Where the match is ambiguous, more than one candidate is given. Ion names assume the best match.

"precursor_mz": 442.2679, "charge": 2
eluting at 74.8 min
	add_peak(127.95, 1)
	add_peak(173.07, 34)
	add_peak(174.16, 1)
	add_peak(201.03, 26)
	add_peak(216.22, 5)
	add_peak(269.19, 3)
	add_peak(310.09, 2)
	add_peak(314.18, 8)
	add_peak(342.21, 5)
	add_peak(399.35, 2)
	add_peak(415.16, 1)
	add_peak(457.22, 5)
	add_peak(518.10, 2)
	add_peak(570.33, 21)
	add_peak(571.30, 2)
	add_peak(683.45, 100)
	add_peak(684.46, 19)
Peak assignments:
mz,ion
683.45,y5
173.07,a2
201.03,b2
570.33,y4
684.46,y5 isotope
314.18,b3
457.22,y3
342.21,y5^2
571.30,y4 isotope
310.09,y2
Candidate: SIIIFYK
Estimated confidence: high, 99%
Runners-up: none found
Mods: none | Formula: C45H70N8O10 | Precursor mass error: -0.3 ppm | Share of listed intensity explained: 94% | Cleavages seen: 4 of 6 | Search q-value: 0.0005 | Protein: Mucin-5AC (A0A8V1A049) | Protein positions: 262-268 | Taxon: Gallus gallus

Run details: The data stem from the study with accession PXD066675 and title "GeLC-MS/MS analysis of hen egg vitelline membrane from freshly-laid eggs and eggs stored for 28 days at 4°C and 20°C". Sample organism: Gallus gallus. Conditions of this sample: strain: Lohmann Tradition laying hens; material: egg vitelline membrane; time: 28 days storage; treatment: storage at 4 °C. The sample was digested using trypsin. Source instrument: LTQ Orbitrap Velos. Fragment m/z values are accurate only to about 0.5.